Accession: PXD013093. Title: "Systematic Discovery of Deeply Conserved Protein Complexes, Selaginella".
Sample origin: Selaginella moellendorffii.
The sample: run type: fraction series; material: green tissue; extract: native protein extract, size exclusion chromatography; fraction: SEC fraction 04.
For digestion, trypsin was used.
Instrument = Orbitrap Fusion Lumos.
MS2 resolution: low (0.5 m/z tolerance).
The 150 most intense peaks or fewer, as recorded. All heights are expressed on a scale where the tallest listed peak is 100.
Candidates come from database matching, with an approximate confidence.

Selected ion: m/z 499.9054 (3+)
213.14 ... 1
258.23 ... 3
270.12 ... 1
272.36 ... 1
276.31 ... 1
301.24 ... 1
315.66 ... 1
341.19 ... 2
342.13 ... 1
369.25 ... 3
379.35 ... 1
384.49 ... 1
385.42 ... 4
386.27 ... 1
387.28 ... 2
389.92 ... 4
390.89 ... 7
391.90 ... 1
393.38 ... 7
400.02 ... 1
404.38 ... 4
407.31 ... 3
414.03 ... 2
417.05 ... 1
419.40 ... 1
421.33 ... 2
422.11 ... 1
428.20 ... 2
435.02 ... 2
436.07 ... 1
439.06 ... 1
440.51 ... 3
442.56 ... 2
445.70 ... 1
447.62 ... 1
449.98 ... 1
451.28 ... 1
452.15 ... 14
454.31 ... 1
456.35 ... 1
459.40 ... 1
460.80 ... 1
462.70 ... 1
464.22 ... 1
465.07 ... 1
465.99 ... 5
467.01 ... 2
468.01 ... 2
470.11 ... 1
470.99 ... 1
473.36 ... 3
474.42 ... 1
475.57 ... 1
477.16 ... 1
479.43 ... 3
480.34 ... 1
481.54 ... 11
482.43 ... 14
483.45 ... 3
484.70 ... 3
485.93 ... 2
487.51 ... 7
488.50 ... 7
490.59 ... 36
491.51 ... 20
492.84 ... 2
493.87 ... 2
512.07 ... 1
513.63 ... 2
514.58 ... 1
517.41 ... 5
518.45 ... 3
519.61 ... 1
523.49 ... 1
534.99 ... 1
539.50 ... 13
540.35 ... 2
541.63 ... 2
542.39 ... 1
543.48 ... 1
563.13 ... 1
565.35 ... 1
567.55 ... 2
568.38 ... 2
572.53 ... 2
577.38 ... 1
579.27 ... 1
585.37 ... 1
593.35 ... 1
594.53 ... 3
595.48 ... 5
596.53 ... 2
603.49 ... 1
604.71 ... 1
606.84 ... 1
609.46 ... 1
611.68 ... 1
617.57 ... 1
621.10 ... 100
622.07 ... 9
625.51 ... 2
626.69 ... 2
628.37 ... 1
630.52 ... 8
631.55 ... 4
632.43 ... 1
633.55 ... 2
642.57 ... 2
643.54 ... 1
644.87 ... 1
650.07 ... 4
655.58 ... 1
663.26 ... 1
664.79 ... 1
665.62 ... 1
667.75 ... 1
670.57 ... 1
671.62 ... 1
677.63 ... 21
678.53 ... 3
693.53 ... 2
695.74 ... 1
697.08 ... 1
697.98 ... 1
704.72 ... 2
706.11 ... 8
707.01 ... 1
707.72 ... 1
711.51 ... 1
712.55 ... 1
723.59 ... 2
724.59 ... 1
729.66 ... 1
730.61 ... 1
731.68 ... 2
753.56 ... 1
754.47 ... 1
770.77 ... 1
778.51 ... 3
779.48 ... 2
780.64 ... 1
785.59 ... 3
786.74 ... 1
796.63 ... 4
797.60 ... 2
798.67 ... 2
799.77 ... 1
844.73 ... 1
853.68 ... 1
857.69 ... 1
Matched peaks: {"421.33": "b_4", "452.15": "y_10^3", "539.50": "y_8^2", "568.38": "b_5", "621.10": "y_9^2", "677.63": "y_10^2", "706.11": "y_11^2"}
Best candidate: SGIYFYHPEQEK, 99%
Share of listed intensity explained: 32% | Residues the ladder does not order: Y6-K12